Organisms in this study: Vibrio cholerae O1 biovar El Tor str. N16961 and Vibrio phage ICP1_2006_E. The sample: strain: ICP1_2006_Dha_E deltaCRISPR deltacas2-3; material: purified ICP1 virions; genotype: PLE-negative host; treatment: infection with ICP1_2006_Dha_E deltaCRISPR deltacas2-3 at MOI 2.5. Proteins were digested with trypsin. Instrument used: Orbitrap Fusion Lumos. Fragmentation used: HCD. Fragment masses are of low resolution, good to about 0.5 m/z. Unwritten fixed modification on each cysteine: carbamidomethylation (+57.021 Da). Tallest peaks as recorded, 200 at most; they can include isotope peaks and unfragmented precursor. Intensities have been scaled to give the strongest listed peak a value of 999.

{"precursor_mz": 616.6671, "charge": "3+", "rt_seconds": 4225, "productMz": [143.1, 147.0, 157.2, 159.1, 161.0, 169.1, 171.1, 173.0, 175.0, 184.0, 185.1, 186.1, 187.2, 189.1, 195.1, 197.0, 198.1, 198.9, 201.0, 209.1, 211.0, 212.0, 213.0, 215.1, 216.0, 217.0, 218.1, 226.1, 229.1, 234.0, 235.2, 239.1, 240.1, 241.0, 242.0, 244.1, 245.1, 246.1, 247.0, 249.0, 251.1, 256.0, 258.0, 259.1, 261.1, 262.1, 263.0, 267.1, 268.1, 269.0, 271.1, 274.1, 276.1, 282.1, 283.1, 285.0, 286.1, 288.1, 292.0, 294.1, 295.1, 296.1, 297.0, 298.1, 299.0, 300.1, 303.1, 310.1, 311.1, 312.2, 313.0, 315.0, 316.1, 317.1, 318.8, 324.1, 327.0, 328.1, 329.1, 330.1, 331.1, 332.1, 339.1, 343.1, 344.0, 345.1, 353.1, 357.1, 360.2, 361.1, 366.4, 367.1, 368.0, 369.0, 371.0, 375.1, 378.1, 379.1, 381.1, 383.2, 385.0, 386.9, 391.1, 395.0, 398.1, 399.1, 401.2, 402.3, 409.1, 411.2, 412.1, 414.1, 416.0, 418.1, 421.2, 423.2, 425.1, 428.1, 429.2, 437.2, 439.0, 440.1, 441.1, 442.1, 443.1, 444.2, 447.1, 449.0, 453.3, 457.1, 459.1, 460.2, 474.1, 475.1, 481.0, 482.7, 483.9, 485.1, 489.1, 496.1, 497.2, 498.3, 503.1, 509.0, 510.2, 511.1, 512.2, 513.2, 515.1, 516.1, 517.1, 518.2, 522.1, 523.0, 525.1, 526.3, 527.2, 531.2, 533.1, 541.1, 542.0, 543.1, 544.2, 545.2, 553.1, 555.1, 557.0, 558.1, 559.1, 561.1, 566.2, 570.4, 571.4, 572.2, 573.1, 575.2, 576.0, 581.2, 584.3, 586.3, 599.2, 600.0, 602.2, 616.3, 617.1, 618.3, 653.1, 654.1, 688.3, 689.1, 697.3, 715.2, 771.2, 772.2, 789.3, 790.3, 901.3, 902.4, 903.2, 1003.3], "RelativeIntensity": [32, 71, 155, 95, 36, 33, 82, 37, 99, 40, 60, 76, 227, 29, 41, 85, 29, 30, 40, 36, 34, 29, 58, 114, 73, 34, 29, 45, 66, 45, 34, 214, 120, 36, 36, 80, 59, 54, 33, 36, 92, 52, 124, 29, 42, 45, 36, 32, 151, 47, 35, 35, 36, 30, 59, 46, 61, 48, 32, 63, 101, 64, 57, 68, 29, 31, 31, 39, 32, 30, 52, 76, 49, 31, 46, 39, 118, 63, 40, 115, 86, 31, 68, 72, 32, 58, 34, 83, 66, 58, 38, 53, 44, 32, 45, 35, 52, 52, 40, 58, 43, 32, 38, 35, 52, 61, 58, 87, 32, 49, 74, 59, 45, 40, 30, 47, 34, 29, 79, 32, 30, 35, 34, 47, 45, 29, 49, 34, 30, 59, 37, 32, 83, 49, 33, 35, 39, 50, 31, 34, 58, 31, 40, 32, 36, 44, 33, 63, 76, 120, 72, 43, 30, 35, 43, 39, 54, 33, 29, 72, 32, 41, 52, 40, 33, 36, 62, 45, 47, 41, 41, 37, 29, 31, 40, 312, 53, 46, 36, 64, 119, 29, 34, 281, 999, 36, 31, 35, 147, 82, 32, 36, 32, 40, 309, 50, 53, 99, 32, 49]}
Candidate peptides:
1. GVTSSVANETITITNNVK: very strong, 99%
Modified residues: none; Error: +8.6 ppm; Explained intensity: 13%; Backbone bonds with an ion: 10 of 17; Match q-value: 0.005; Observed mass: 1846.979 Da; Residues whose order the peaks leave open: G1-T3, S4-V6, N8-T10
Assigned peaks:
147.0 y1
246.1 y2
258.0 b3
327.0 b4-H2O
474.1 y4
531.2 b6
575.2 y5
576.0 y5 13C
602.2 b7
688.3 y6
689.1 y6 13C
789.3 y7
790.3 y7 13C
902.4 y8
903.2 y8 13C